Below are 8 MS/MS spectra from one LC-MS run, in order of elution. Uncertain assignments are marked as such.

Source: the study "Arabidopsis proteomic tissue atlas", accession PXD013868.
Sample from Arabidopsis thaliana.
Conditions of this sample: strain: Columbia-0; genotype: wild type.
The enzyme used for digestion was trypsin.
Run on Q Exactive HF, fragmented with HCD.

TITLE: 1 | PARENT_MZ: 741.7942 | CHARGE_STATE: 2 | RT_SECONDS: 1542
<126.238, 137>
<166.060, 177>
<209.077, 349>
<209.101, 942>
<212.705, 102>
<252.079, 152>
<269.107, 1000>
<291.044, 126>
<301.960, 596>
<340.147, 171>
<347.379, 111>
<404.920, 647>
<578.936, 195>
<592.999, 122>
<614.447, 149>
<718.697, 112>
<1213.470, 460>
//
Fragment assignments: y11 1213.470, b2 269.107, b3 340.147
ID: MHADQDYC(cam)GDAAK with an M+1 precursor (low)

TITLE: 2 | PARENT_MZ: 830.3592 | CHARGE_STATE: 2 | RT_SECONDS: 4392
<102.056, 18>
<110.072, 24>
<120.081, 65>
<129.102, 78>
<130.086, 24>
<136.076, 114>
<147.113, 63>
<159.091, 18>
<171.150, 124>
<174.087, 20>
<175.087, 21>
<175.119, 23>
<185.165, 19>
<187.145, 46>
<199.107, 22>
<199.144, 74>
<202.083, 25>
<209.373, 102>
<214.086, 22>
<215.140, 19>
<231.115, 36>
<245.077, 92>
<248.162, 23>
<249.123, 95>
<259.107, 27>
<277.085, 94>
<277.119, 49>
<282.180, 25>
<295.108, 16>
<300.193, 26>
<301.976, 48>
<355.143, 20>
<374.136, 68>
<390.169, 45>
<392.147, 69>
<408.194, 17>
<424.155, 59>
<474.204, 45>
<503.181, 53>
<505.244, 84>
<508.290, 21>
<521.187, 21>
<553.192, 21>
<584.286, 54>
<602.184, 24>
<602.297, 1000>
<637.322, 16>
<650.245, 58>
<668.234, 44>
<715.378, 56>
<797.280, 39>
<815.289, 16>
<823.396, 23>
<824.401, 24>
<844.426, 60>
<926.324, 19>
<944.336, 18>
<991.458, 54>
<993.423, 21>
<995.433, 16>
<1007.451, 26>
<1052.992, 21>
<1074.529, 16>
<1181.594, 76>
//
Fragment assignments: y1 147.113, y2 248.162, y3 408.194, y4 505.244, y5 602.297, y6 715.378, y7 844.426, y8 991.458, b2 277.119, b3 392.147, b4 521.187, b6 815.289, b7 944.336, y1-H2O 129.102, y1-NH3 130.086, y5-H2O 584.286, y9-CH4SO 1074.529, b2-H2O 259.107, b3-H2O 374.136, b4-H2O 503.181, b5-H2O 650.245, b6-H2O 797.280, b7-H2O 926.324, b8-CH4SO 993.423, a1 102.056, a2 249.123, DE internal 245.077, M(ox)E internal 277.085, PPC(cam) internal 355.143, M(ox)EI internal 390.169, EFM(ox) internal 424.155, F immonium 120.081
ID: EFDEFM(ox)EIPPC(cam)TK with an M+1 precursor (very high)

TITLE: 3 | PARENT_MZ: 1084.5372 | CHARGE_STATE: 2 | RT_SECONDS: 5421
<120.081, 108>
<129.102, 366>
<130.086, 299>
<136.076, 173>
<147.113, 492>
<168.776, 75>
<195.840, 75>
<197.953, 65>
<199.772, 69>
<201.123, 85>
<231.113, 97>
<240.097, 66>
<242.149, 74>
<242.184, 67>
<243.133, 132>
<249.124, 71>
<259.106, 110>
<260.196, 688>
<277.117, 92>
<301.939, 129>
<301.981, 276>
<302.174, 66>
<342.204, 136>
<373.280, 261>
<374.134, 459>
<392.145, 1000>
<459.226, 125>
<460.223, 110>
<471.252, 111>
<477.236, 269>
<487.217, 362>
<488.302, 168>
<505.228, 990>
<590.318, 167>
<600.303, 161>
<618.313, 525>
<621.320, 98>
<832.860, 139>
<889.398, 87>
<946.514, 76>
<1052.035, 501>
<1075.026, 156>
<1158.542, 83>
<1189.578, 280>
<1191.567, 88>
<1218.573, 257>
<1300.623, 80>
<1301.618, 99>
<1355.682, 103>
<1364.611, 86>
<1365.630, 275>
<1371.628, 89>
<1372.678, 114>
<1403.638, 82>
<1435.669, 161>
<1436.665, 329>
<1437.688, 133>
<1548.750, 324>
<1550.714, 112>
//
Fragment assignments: y1 147.113, y2 260.196, y3 373.280, y4 488.302, y12 1435.669, y13 1548.750, b2 277.117, b3 392.145, b4 505.228, b5 618.313, y1-H2O 129.102, y1-NH3 130.086, y2-H2O 242.184, b2-H2O 259.106, b3-H2O 374.134, b4-H2O 487.217, b5-H2O 600.303, a2 249.124, a4 477.236, a5 590.318, precursor-NH3^2 1075.026, DLI internal 342.204, F immonium 120.081, y12 iso1 1436.665
ID: EFDLILAM(ox)DDQNKEDILK with an M+2 precursor (very high)

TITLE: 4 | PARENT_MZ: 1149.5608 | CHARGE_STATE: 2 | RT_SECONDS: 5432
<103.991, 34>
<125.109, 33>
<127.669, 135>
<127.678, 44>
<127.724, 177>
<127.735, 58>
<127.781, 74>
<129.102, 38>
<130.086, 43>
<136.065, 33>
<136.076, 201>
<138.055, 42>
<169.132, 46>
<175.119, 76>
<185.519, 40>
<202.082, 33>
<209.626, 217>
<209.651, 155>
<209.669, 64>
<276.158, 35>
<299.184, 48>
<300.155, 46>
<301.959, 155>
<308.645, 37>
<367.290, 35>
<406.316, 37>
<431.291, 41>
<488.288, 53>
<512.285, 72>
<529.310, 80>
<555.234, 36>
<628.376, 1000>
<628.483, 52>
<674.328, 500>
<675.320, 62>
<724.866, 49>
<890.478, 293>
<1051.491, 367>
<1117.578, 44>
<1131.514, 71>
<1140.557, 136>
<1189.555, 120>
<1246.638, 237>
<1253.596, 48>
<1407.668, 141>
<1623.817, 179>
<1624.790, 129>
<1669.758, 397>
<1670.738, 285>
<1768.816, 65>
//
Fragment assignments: y1 175.119, y5 529.310, y6 628.376, y8 890.478, y11 1246.638, y14 1623.817, b3 299.184, b6 674.328, b9 1051.491, b12 1407.668, b14 1669.758, b15 1768.816, y5-NH3 512.285, precursor-NH3^2 1140.557, Y immonium 136.076
ID: RAAPYDVYDQLDFDVPVGTR with an M+1 precursor (high)

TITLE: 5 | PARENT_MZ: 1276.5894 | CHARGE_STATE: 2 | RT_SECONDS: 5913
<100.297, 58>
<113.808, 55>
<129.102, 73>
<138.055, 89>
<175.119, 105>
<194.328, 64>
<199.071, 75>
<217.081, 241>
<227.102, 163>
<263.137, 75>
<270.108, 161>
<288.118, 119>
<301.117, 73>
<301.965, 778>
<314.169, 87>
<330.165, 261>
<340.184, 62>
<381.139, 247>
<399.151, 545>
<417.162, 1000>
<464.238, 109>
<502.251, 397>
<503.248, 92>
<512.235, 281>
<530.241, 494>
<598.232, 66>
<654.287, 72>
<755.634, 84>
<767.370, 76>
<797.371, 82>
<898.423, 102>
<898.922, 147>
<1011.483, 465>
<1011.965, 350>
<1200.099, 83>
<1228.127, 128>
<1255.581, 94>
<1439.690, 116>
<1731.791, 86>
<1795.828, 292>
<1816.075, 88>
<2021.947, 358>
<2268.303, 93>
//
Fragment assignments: y4 464.238, y7 797.371, y11 1255.581, y13 1439.690, y16 1795.828, y16^2 898.423, y18 2021.947, y18^2 1011.483, b3 288.118, b4 417.162, b5 530.241, y1-H2O 129.102, b3-H2O 270.108, b4-H2O 399.151, b5-H2O 512.235, a5 502.251, SE-H2O internal 199.071, SE internal 217.081, PE internal 227.102, ALE internal 314.169, SEI internal 330.165, EIP internal 340.184, PEPC(cam)VA internal 654.287, y16^2 iso1 898.922
ID: EASEIPEPC(cam)VALETDISM(ox)VSTEK with an M+1 precursor (high)

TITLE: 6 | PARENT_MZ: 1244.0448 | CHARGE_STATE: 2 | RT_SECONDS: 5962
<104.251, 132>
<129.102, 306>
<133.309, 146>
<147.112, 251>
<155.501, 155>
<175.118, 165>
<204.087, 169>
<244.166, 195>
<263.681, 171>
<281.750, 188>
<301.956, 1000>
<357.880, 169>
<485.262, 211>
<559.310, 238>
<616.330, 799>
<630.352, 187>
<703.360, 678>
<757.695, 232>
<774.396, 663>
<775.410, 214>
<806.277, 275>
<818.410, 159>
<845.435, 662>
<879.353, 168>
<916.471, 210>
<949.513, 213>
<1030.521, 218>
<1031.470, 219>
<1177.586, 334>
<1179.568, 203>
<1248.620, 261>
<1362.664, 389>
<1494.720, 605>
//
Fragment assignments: y1 147.112, y5 559.310, y6 616.330, y7 703.360, y8 774.396, y9 845.435, y10 916.471, y11 1030.521, y12 1177.586, y13 1248.620, y14 1362.664, b9 806.277, y1-H2O 129.102
ID: TN(deam)GGSSGEDWMNAFNAAASGPDSLK with an M+2 precursor (moderate); alternatively TNGGSSGEDWMNAFNAAASGPDSLK with an M+3 precursor (very low)
The 1 Da shift has two readings: isotope or deamidation.

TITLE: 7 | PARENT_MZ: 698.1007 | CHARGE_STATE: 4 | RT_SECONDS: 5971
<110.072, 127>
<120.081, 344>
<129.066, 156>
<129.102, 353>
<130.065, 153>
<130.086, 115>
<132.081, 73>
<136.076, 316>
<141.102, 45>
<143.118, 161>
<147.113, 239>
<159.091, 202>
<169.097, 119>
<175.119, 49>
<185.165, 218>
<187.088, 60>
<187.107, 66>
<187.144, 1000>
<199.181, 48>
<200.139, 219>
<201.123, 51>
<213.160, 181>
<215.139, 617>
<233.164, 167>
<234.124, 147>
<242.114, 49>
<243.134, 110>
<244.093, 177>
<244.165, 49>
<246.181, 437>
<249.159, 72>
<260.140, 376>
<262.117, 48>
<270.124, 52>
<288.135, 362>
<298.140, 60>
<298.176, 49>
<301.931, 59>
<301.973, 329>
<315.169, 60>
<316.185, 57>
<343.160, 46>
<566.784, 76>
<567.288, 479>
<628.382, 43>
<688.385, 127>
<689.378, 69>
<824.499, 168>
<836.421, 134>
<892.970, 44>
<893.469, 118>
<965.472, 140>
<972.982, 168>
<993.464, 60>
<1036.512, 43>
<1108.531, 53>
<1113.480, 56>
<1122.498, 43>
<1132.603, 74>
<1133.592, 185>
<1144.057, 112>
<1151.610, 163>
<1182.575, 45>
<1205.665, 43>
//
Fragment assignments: y1 147.113, y2 246.181, y7 824.499, y10 1205.665, y14^2 836.421, y15^2 892.970, y16^2 972.982, y19^2 1108.531, y20^2 1144.057, b2 215.139, b3 316.185, y1-H2O 129.102, y1-NH3 130.086, b3-H2O 298.176, a2 187.144, AG internal 129.066, AGD internal 244.093, TW-CO internal 260.140, TW-H2O internal 270.124, TW internal 288.135, AGDV internal 343.160, H immonium 110.072, F immonium 120.081, Y immonium 136.076, W immonium 159.091, y15^2 iso1 893.469
ID: TLTWAGDVC(cam)LDDVHFAYPLRPDVK with an M+1 precursor (high)

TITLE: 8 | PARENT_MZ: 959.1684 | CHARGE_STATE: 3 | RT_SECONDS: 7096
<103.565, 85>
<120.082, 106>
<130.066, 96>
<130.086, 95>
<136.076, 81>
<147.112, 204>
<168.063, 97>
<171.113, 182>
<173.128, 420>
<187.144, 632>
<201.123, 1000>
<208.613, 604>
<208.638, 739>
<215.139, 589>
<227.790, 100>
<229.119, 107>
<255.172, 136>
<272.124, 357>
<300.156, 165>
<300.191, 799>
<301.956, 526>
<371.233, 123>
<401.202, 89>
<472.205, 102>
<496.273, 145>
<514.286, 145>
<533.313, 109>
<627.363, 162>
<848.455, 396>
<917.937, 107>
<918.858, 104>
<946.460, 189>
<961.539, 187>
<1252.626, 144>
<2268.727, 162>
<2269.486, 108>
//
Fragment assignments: y1 147.112, y3^2 187.144, y4 533.313, y7 848.455, y8 961.539, y21^2 1252.626, b2 201.123, b3 300.191, b4 371.233, y1-NH3 130.086, a2 173.128, VA internal 171.113, LN(deam) internal 229.119
ID: SLVAPM(ox)DVLKEELN(deam)DELLSEVC(cam)LIK with an M+1 precursor (moderate); alternatively SLVAPM(ox)DVLKEELNDELLSEVC(cam)LIK with an M+2 precursor (very low)
The 1 Da shift has two readings: isotope or deamidation.